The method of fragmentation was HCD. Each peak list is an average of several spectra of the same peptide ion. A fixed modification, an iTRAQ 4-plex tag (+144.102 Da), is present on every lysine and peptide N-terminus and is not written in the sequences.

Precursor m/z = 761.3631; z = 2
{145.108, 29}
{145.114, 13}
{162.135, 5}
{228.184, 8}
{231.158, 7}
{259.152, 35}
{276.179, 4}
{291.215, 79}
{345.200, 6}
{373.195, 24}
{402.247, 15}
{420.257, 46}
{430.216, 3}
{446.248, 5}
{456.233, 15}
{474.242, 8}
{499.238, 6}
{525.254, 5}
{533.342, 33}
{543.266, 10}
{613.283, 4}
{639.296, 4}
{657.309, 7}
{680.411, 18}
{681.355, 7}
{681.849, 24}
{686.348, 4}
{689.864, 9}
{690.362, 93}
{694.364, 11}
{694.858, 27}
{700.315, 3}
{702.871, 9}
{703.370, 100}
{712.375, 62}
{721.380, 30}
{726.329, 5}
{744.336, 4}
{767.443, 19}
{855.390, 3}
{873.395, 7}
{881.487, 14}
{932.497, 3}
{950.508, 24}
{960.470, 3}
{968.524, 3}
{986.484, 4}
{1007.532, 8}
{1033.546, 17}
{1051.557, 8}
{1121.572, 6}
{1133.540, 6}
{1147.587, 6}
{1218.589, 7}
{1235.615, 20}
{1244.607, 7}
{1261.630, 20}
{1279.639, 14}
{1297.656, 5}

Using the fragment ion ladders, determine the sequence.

The precursor has m/z 761.3631 and charge 2+, which gives a neutral mass of 1520.712 Da.

y-ion ladder, read starting at the C-terminus, from H2O plus a proton (19.018):
y1 291.215: +272.197 = K(+144.10)
y2 420.257: +129.042 = E
y3 533.342: +113.085 = L/I
y4 680.411: +147.069 = F
y5 767.443: +87.032 = S
y6 881.487: +114.044 = N
Interval from the last y ion to the full peptide (MH+): 640.23 = a stretch that the mass alone does not identify

b ions, from the N-terminus, starting at a proton (1.007):
b1 259.152: +258.145 = N with the terminal +144.10
b2 373.195: +114.043 = N
b3 474.242: +101.047 = T

Joining the ladders at b 474.242 and y 881.487: 167.00 = S(+79.97)

So the match is NNTS[+79.9663]NSFLEK, and its mass works out to 1520.712 Da. Caveat: nothing in these steps tells L from I.

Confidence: 90%
Competing matches: NNT[+79.9663]SNSFLEK 5%
Explained peaks (best match):
145.108,intact tag
231.158,a1+
259.152,b1+
291.215,y1+
345.200,a2+
373.195,b2+
402.247,y2-H2O+
420.257,y2+
446.248,a3+
456.233,b3-H2O+
474.242,b3+
533.342,y3+
543.266,b4-H3PO4+
657.309,b5-H3PO4+
680.411,y4+
712.375,parent-H3PO4++
744.336,b6-H3PO4+
767.443,y5+
881.487,y6+
950.508,y7-H3PO4+
1051.557,y8-H3PO4+
1133.540,b9-H3PO4+